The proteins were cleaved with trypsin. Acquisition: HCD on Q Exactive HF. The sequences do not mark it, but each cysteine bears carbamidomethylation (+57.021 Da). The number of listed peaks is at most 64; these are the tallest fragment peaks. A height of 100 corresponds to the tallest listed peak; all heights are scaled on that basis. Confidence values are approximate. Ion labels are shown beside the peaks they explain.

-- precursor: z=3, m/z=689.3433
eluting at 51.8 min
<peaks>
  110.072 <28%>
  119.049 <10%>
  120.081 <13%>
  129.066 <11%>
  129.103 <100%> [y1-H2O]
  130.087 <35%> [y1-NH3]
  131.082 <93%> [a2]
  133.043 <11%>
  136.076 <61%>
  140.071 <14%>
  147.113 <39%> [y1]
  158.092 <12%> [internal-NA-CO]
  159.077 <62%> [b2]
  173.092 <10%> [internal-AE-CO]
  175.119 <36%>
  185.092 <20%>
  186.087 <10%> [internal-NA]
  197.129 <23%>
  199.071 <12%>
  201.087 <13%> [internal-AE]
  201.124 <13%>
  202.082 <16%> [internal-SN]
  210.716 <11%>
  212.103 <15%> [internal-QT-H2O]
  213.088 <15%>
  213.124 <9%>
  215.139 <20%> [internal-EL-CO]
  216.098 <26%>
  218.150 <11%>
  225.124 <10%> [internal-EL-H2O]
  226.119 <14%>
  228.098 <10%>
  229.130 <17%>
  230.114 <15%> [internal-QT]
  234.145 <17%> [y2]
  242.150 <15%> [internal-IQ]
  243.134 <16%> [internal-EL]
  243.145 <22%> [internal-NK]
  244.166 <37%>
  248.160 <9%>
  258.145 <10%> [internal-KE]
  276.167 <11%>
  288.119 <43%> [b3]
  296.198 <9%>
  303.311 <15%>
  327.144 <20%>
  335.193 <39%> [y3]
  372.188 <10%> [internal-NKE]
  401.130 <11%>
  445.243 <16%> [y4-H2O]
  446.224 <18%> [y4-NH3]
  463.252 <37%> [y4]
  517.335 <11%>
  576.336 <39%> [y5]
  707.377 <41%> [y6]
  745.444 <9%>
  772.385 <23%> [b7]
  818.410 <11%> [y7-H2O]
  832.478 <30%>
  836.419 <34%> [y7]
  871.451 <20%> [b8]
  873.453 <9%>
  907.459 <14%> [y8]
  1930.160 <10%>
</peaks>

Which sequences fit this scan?
- SAELNKEVSSNAEMIQTSK, 99%

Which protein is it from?
Keratin, type I cytoskeletal 13 (Krt13, P08730), residues 292 to 310.

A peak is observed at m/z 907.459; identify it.
Peak at m/z 907.459, assigned y8: the last 8 residues (AEMIQTSK), charge 1+.

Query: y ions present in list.
y1, y2, y3, y4, y5, y6, y7 and y8.

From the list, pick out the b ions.
b2, b3, b7 and b8.